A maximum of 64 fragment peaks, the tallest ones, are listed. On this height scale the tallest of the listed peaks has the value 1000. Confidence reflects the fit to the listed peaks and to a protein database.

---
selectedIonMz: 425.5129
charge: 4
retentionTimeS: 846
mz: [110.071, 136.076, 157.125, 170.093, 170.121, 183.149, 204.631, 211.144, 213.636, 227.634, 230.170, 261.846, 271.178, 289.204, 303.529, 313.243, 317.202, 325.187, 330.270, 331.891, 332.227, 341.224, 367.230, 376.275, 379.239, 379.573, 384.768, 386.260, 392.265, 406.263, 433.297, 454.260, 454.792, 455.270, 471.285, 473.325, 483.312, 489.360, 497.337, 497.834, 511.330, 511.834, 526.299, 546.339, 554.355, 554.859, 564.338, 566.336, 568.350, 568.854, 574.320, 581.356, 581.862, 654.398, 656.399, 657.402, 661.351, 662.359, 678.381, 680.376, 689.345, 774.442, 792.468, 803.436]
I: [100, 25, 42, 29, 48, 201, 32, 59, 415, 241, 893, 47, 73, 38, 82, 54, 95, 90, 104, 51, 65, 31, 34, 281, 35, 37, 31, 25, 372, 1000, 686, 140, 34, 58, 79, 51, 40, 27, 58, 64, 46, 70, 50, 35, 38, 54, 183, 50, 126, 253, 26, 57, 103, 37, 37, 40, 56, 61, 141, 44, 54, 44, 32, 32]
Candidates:
1) [+229.1629]-SHK[+229.1629]PLNMGK[+229.1629] (high)
Elemental formula: C67[13C]12H134N17[15N]3O18S; Monoisotopic mass: 1698.0219 Da; Explained intensity: 63%; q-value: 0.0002; Measured neutral mass: 1698.022 Da
Peak annotations: 376.275 (y1) | 433.297 (y2) | 564.338 (y3) | 678.381 (y4) | 317.202 (b1) | 454.260 (b2) | 227.634 (b2++) | 406.263 (b3++) | 271.178 (b3+++) | 454.792 (b4++) | 303.529 (b4+++) | 511.330 (b5++) | 341.224 (b5+++) | 568.350 (b6++) | 379.239 (b6+++) | 661.351 (y4-NH3) | 774.442 (y5-NH3) | 289.204 (a1) | 183.149 (internal PL-CO) | 211.144 (internal PL) | 325.187 (internal PLN) | 110.071 (imm. H) | 230.170 (tag ion) | 379.573 (b6+++ isotope)

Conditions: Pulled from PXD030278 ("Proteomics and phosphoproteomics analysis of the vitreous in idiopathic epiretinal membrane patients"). Material from Homo sapiens was analysed. Sample details: material: vitreous humor. Digestion was done with trypsin. Acquisition details: instrument Orbitrap Exploris 480, fragmentation HCD.